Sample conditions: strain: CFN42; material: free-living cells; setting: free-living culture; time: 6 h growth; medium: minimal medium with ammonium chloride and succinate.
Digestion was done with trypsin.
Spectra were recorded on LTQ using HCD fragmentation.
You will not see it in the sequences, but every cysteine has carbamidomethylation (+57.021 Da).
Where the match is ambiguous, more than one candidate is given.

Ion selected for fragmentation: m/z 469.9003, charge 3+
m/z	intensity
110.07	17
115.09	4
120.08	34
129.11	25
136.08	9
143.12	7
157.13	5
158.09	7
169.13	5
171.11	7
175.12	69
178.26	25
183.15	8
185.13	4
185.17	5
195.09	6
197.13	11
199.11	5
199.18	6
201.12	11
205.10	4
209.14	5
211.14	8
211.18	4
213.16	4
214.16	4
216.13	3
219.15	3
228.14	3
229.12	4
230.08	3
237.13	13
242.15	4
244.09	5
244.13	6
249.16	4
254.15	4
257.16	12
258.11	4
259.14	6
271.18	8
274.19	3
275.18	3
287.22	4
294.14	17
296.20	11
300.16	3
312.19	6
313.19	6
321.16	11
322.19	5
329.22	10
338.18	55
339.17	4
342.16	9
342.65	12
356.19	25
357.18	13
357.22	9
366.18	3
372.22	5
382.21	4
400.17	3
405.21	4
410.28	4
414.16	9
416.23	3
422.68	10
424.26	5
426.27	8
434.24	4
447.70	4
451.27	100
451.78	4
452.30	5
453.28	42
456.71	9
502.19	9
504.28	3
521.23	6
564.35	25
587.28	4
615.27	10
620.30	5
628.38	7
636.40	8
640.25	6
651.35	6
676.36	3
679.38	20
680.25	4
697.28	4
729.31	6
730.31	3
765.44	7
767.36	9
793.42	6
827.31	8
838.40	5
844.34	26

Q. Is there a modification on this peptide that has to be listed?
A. No, nothing to report.

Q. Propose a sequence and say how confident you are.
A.
1. FGHCLNDLLYR - 99%

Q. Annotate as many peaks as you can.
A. 110.07 immonium H; 120.08 immonium F; 136.08 immonium Y; 158.09 y1-NH3; 175.12 y1; 195.09 int(GH); 201.12 int(DL-CO); 205.10 b2; 228.14 int(LN); 229.12 int(DL); 230.08 int(ND); 321.16 y2-NH3; 338.18 y2; 342.16 b3; 414.16 b7-NH3(2+); 422.68 b7(2+); 434.24 y3-NH3; 451.27 y3; 502.19 b4; 564.35 y4; 587.28 a5; 615.27 b5; 679.38 y5; 729.31 b6; 793.42 y6; 827.31 b7-NH3; 844.34 b7

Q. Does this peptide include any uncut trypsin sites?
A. No missed cleavages.